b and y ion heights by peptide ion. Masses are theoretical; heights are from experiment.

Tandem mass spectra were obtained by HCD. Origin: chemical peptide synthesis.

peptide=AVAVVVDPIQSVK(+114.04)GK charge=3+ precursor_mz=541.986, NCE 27
147.113,36 = y(1);
171.113,100 = b(2);
204.134,45 = y(2);
242.150,57 = b(3);
341.218,32 = b(4);
440.287,16 = b(5);
446.272,27 = y(3);
485.788,64 = y(8)++;
543.301,38 = y(9)++;
545.341,16 = y(4);
592.835,18 = y(10)++;
632.373,62 = y(5);
642.370,33 = y(11)++;
654.382,27 = b(7);
691.904,10 = y(12)++;
727.422,32 = y(13)++;
751.435,14 = b(8);
760.431,75 = y(6);
970.568,78 = y(8);
1085.595,58 = y(9);
1184.663,20 = y(10)

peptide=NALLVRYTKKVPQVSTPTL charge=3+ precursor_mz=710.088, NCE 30
132.102,29 = y(1);
186.087,24 = b(2);
233.150,25 = y(2);
299.171,22 = b(3);
330.202,100 = y(3);
412.255,3 = b(4);
431.250,9 = y(4);
594.367,10 = b(10)++;
617.350,3 = y(6);
643.901,23 = b(11)++;
667.425,3 = b(6);
692.427,5 = b(12)++;
756.456,10 = b(13)++;
805.991,18 = b(14)++;
830.488,3 = b(7);
842.462,8 = y(8);
849.507,12 = b(15)++;
859.004,2 = y(15)++;
900.031,59 = b(16)++;
915.546,4 = y(16)++;
931.536,5 = b(8);
948.557,1 = b(17)++;
972.088,4 = y(17)++;
999.081,11 = b(18)++;
1059.631,6 = b(9);
1187.726,3 = b(10);
1286.794,9 = b(11)

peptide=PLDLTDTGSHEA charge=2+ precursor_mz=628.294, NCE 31
211.144,51 = b(2);
219.098,6 = y(2);
326.171,100 = b(3);
356.156,24 = y(3);
439.255,19 = b(4);
443.188,7 = y(4);
500.210,15 = y(5);
519.249,19 = b(10)++;
540.303,9 = b(5);
583.770,17 = b(11)++;
601.258,29 = y(6);
655.330,9 = b(6);
716.285,20 = y(7);
813.399,2 = b(8);
817.332,39 = y(8);
900.431,3 = b(9);
930.416,17 = y(9);
1037.490,2 = b(10);
1045.443,52 = y(10);
1158.527,19 = y(11)